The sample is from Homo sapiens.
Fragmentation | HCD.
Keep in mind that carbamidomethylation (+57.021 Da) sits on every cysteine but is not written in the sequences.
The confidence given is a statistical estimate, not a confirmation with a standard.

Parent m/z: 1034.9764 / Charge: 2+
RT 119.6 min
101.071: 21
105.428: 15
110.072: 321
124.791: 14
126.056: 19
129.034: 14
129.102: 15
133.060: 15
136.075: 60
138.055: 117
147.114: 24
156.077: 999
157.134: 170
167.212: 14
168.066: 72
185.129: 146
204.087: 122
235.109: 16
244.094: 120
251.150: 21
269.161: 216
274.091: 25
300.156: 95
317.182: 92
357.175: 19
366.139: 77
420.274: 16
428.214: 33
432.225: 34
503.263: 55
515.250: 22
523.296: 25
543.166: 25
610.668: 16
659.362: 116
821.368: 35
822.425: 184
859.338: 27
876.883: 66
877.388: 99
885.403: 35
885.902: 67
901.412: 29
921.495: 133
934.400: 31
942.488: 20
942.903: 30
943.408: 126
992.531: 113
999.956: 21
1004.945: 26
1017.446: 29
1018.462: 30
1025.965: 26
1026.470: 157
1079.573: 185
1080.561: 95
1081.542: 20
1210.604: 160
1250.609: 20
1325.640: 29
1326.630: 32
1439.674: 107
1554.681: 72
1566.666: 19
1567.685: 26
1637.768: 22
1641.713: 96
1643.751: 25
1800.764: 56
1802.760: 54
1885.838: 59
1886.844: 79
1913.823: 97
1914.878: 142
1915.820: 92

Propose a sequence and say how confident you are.
ALDQSDNDMSAVYRAYIH
Reliability: 99%

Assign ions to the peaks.
mz,ion
156.077,y1+
269.161,y2+
432.225,y3+
503.263,y4+
659.362,y5+
822.425,y6+
921.495,y7+
992.531,y8+
1079.573,y9+
1210.604,y10+
1325.640,y11+
1439.674,y12+
1554.681,y13+
1641.713,y14+
821.368,y14++
885.403,y15++
942.903,y16++
185.129,b2+
300.156,b3+
428.214,b4+
515.250,b5+
859.338,b8+
1566.666,b14+
1800.764,b16+
251.150,y2-H2O+
876.883,y15-NH3++
934.400,y16-NH3++
157.134,a2+
1025.965,precursor-H2O++
1026.470,precursor-NH3++
235.109,internal-AY
244.094,internal-DQ
357.175,internal-LDQ
101.071,Imm-Q
110.072,Imm-H
136.075,Imm-Y
877.388,y15-NH3++ 13C
885.902,y15++ 13C